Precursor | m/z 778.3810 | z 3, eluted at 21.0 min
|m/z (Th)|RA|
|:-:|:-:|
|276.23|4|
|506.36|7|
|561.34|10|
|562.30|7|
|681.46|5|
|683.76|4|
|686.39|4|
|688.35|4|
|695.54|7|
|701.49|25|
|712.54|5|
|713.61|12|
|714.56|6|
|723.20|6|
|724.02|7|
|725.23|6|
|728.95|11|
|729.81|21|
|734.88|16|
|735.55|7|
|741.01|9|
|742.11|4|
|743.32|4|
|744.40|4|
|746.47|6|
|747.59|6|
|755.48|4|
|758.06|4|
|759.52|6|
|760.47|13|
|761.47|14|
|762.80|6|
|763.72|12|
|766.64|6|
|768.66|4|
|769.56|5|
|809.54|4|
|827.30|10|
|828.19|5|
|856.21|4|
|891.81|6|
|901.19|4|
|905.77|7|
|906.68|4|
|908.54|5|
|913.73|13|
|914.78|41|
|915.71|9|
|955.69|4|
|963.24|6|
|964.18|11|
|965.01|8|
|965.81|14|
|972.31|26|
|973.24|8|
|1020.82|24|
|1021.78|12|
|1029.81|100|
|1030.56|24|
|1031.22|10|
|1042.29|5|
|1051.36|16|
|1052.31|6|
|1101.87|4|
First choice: FKDDGNYKTRAEVKFEGDTL (99%)
Formula: C103H157N27O35
Calculated monoisotopic mass: 2332.1335 Da
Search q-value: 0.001
From protein: Green fluorescent protein (GFP, P42212)
Protein positions: 100-119
Organism: Aequorea victoria
Precursor neutral mass: 2332.121 Da
Stretches of unproven order: F1-K2, G5-Y7, K8-E12, F15-T19
Ion assignments: 681.46 y6, 809.54 y7, 908.54 y8, 747.59 y13++, 914.78 y16++, 972.31 y17++, 1029.81 y18++, 276.23 b2, 506.36 b4, 713.61 b12++, 827.30 b14++, 734.88 b19+++, 1051.36 b18++ or b9-H2O

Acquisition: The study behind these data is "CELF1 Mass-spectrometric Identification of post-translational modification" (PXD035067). Organism(s): Homo sapiens. Sample conditions: strain: MCF-10A; material: cells, GFP-CELF1 immunoprecipitate gel band; genotype: overexpression of GFP-tagged wild-type CELF1; extract: chymotrypsin digest. Proteolysis: chymotrypsin. Fragmentation was carried out by CID, with Orbitrap Fusion Lumos as the instrument. Expect fragment mass errors of up to 0.5 m/z.